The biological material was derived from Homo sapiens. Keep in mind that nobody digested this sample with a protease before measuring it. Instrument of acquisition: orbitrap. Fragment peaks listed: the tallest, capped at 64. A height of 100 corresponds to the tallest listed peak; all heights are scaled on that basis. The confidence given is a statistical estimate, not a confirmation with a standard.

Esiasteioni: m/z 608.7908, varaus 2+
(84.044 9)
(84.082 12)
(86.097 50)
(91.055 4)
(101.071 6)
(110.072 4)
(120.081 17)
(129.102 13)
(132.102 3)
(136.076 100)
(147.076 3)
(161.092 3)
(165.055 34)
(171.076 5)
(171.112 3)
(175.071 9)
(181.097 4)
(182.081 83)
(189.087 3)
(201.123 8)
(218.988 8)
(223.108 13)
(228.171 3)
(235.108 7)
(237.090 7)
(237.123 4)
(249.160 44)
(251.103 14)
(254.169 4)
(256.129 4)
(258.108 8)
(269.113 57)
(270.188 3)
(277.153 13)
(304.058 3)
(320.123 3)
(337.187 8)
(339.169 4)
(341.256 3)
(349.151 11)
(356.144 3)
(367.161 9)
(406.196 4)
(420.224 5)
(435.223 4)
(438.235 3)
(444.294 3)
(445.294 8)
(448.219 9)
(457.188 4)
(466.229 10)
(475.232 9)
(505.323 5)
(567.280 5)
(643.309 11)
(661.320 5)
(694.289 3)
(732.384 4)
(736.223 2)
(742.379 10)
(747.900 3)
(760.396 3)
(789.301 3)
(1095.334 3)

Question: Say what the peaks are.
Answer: y1 +Y at 182.081, y2 +S at 269.113, y3 +S at 356.144, y4 +T at 457.188, b2 +YL at 277.153, b3 +E at 406.196, b6 +GPT at 661.320, b7 +V at 760.396, y2-H2O at 251.103, b6-H2O at 643.309, b7-H2O at 742.379, a2 at 249.160, internal SS-CO at 147.076, internal TS-CO at 161.092, internal TS-H2O at 171.076, internal SS at 175.071, internal TS at 189.087, internal TV at 201.123, internal GPT at 256.129, imm(E-H2O) at 84.044, imm(L/I) at 86.097, imm(Y) at 136.076

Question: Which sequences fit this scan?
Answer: {"YLEGPTVTSSY": 0.99}

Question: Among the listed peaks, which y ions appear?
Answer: y1, y2, y3 and y4.

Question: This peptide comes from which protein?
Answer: Nephrocystin-3 (NPHP3, Q7Z494), residues 834 to 844.

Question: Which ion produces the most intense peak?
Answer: What appears at m/z 136.076 is imm(Y), namely the immonium ion of tyrosine.

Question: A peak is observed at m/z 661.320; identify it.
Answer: The peak at m/z 661.320 is b6: the first 6 residues (YLEGPT), charge 1+.